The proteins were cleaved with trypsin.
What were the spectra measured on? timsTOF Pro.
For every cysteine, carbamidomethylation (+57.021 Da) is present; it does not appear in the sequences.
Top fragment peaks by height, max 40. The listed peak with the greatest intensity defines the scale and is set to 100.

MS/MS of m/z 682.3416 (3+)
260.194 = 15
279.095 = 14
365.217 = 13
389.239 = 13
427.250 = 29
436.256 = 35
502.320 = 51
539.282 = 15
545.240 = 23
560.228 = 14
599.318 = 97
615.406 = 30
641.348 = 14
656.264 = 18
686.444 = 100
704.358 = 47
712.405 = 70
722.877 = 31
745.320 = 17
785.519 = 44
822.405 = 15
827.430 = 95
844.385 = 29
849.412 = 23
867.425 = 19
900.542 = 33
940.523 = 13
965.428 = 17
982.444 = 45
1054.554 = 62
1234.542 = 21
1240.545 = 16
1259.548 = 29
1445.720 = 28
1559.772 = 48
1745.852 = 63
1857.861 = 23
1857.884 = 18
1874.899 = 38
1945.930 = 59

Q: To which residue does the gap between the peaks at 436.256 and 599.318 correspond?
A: That is a gap of 163.062, so it matches tyrosine (Y) (residue mass 163.063).

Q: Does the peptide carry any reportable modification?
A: No modification to report.

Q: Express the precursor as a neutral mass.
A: From (m/z − 1.00728) × 3 we get 2044.003 Da.

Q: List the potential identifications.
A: VAEWDKDFGGLDIYAAFK
Match confidence: secure, 99%

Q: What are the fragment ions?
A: y3+ 365.22 | y4+ 436.26 | y5+ 599.32 | y6+ 712.41 | y13++ 722.88 | y7+ 827.43 | b7+ 844.39 | y8+ 940.52 | y10+ 1054.55 | y14+ 1559.77 | y15+ 1745.85 | y16-NH3+ 1857.86 | y16+ 1874.90 | y17+ 1945.93

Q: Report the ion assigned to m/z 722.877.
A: It is y13++ at m/z 722.877: the last 13 residues (KDFGGLDIYAAFK), charge 2+.

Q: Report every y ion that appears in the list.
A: y3, y4, y5, y6, y7, y8, y10, y13, y14, y15, y16 and y17.

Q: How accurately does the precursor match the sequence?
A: Calc. m/z 682.3387, error +4.3 ppm.

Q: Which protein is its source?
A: Ig-like domain-containing protein (A0A8C7V739, Oncorhynchus mykiss), residues 43 to 60; number of other genes with the same peptide: 25.